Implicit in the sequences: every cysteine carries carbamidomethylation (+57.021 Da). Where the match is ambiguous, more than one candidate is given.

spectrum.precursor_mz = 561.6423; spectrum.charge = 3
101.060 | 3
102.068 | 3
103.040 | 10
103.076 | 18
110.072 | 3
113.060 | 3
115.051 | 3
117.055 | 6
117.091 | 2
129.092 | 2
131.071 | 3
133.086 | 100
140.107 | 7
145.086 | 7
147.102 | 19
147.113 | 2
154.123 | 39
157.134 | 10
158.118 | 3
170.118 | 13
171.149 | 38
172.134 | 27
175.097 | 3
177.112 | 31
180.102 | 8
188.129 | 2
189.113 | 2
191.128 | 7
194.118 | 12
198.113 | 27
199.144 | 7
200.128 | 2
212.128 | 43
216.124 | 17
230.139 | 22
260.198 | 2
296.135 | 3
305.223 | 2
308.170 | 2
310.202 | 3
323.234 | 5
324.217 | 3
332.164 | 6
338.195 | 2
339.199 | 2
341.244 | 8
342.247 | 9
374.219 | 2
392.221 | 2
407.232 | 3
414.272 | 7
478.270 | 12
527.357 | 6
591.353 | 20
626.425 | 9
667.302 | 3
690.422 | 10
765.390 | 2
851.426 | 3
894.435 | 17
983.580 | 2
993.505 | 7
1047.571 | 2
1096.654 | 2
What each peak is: 147.113 y1 +K | 260.198 y2 +L | 407.232 y3 +M(ox) | 478.270 y4 +A | 591.353 y5 +L | 690.422 y6 +V | 1047.571 y9 +EEV | 115.051 b1 +(carb)-A | 765.390 b7 | 894.435 b8 +E | 993.505 b9 +V | 414.272 y4-CH4SO | 527.357 y5-CH4SO | 626.425 y6-CH4SO | 983.580 y9-CH4SO | 110.072 H immonium
Candidates, best first:
1. (carb)-ALTGHLEEVVLAM(ox)LK | 40%
2. other | 60%
Precursor neutral mass: 1681.905 Da

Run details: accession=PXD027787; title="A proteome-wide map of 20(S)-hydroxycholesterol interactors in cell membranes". The sample under study is from Mus musculus. Experimental condition: strain: NIH3T3; material: cell lysate; extract: biotinylated 20(S)-hydroxycholesterol probe pulldown. The digesting enzyme was trypsin. Fragmented using HCD.